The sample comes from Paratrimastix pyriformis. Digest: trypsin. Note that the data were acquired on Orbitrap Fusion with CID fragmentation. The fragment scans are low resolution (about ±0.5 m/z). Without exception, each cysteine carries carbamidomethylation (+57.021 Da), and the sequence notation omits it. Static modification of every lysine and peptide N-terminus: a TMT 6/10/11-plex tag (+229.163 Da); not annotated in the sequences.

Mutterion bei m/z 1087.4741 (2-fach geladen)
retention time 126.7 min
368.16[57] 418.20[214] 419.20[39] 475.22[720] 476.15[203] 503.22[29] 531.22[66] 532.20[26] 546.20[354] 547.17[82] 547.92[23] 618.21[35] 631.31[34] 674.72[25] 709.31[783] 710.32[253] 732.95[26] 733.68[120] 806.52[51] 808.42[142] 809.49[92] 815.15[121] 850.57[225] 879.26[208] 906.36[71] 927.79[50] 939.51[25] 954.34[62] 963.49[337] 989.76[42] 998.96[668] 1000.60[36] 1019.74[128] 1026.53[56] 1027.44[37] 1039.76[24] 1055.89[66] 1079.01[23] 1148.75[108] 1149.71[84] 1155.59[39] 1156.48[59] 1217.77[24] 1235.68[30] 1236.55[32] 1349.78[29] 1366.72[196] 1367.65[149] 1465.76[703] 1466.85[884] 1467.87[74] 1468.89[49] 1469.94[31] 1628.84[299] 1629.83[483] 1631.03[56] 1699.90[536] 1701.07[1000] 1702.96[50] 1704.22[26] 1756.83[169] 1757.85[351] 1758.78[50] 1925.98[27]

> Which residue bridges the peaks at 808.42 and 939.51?
The spacing comes out at 131.09. That corresponds to methionine (M), residue mass 131.04.

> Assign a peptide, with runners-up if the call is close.
  GTNECDIESMVYAGPAAC 0.99

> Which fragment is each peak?
y(4) at 418.20, y(4) isotope at 419.20, y(5) at 475.22, y(5) isotope at 476.15, y(6) at 546.20, y(6) isotope at 547.17, b(4) at 631.31, y(7) at 709.31, y(7) isotope at 710.32, y(8) at 808.42, y(8) isotope at 809.49, b(6) at 906.36, y(9) at 939.51, b(7) at 1019.74, y(10) at 1026.53, y(10) isotope at 1027.44, b(8) at 1148.75, b(8) isotope at 1149.71, y(11) at 1155.59, b(9)-H2O at 1217.77, b(9) at 1235.68, b(10)-NH3 at 1349.78, b(10) at 1366.72, b(10) isotope at 1367.65, b(11) at 1465.76, b(12) at 1628.84, b(13) at 1699.90, b(14) at 1756.83

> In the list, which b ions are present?
b4, b6, b7, b8, b9, b10, b11, b12, b13 and b14.

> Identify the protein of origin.
Gut-specific cysteine proteinase (PAPYR_6315, A0ABQ8UFJ1), residues 274 to 291.

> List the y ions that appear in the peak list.
y4, y5, y6, y7, y8, y9, y10 and y11.